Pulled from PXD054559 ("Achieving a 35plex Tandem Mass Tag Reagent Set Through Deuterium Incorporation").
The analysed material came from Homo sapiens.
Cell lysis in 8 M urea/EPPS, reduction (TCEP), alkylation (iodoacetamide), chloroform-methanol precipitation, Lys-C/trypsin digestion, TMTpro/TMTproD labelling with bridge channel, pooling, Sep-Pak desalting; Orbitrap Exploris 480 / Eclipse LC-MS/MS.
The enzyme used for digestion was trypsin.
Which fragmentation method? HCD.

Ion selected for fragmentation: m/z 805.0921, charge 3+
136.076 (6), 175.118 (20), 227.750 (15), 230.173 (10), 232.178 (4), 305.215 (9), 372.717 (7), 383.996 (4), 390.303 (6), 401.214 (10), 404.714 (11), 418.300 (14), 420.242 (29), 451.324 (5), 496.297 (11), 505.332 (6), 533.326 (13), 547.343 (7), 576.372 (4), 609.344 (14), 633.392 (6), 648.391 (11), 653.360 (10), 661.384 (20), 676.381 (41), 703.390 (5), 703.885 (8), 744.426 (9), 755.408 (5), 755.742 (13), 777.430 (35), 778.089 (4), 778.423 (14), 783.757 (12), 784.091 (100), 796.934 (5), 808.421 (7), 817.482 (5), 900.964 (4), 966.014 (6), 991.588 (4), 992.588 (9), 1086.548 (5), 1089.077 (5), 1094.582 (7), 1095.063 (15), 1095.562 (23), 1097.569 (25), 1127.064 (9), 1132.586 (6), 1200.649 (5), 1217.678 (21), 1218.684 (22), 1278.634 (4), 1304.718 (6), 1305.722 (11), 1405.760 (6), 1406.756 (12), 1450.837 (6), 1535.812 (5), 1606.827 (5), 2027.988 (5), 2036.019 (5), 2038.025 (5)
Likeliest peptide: (+304.21)-DIQM(+15.99)AETSPEGTK(+304.21)PER 99%
Modifications: a TMTpro tag on the N-terminus, oxidation on M4 and a TMTpro tag on K13; Elemental formula: C89[13C]14H171N23[15N]4O36S; Theoretical neutral mass: 2412.2452 Da; Share of listed intensity explained: 32%; Bond coverage: 10 of 15; From protein: ATPase MORC2 (MORC2, Q9Y6X9); Position in protein: 222-237; Organism: Homo sapiens; Order not shown by the fragments: A5-E6, P9-E10, G11-K13, P14-E15
Fragment ions: 175.118 y1 +R, 401.214 y3 +PE, 991.588 y6 +GTK(+304.21), 496.297 y6^2, 1217.678 y8 +PE, 609.344 y8^2, 1304.718 y9 +S, 1405.760 y10 +T, 703.390 y10^2, 420.242 b1 +(+304.21)-D, 533.326 b2 +I, 661.384 b3 +Q, 808.421 b4 +M(+15.99), 1200.649 y8-NH3, 744.426 b4-CH4SO, 1132.586 b8-CH4SO, 505.332 a2, 633.392 a3, 783.757 prec-CH4SO^3, 305.215 intact tag, 1218.684 y8 iso1